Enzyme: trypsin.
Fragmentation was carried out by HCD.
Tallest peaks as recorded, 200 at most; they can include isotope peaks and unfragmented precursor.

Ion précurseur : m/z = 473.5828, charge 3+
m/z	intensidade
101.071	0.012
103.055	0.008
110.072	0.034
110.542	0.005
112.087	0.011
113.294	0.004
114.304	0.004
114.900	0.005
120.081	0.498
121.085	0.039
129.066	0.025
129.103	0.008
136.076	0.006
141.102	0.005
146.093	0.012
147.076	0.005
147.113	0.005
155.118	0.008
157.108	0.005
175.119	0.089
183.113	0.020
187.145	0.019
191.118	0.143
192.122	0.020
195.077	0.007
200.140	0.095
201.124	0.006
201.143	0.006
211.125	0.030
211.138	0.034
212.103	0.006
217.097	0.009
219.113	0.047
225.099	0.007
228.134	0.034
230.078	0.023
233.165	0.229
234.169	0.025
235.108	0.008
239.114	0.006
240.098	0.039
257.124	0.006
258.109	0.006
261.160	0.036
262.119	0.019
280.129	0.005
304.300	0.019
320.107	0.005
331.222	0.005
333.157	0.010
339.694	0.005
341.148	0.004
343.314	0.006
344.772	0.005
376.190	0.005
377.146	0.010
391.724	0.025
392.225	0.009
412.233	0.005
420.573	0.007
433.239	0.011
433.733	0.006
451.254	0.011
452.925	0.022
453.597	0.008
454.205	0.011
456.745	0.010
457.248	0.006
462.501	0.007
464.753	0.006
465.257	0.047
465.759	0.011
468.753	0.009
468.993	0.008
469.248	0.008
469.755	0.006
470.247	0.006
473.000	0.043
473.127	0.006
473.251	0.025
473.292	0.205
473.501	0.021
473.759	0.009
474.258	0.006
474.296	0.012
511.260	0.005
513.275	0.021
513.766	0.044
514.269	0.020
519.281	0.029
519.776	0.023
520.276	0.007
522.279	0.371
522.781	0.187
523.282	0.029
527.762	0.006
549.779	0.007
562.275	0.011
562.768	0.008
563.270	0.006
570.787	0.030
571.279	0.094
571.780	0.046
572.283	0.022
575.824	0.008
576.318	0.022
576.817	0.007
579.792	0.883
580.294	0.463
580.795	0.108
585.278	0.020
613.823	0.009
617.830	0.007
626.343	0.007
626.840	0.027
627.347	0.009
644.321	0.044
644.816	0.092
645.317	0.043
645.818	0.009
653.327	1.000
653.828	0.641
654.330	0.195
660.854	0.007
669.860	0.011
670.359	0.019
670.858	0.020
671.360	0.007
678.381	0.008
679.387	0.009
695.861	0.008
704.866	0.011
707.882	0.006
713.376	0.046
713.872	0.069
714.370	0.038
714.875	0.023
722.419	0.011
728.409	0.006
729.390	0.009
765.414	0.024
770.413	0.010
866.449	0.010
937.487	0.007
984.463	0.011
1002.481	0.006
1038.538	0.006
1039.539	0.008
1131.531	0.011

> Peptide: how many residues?
Length: 11 residues.

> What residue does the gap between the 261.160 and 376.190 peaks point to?
Observed 115.030, residue mass 115.027, matched to aspartate (D).

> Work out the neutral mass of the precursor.
Taking the proton mass 1.00728 off the m/z and then multiplying by 3 gives 1417.727 Da.

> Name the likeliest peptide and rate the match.
IFDNFSNLHRR, probability 0.99

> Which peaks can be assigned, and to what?
110.072 imm H; 112.087 imm R-NH3; 120.081 imm F; 121.085 imm F isotope; 157.108 y1-H2O; 175.119 y1; 200.140 int NL-CO; 201.143 int NL-CO isotope; 217.097 int FS-H2O; 228.134 int NL; 230.078 int DN; 233.165 a2; 234.169 a2 isotope; 235.108 int FS; 261.160 b2; 262.119 int NF; 331.222 y2; 339.694 y5-NH3++; 376.190 b3; 377.146 int FDN; 391.724 y6++; 392.225 y6++ isotope; 451.254 y3-NH3; 456.745 y7-NH3++; 457.248 y7-NH3++ isotope; 465.257 y7++; 465.759 y7++ isotope; 513.275 y8-H2O++; 513.766 y8-NH3++; 514.269 y8-NH3++ isotope; 522.279 y8++; 522.781 y8++ isotope; 523.282 y8++ 2nd isotope; 570.787 y9-H2O++; 571.279 y9-NH3++; 571.780 y9-NH3++ isotope; 572.283 y9-NH3++ 2nd isotope; 579.792 y9++; 580.294 y9++ isotope; 580.795 y9++ 2nd isotope; 644.321 y10-H2O++; 644.816 y10-NH3++; 645.317 y10-NH3++ isotope; 645.818 y10-NH3++ 2nd isotope; 653.327 y10++; 653.828 y10++ isotope; 654.330 y10++ 2nd isotope; 678.381 y5-NH3; 765.414 y6-NH3

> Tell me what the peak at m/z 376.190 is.
The peak at m/z 376.190 is assigned to b3, which represents the first 3 residues (IFD), charge 1+.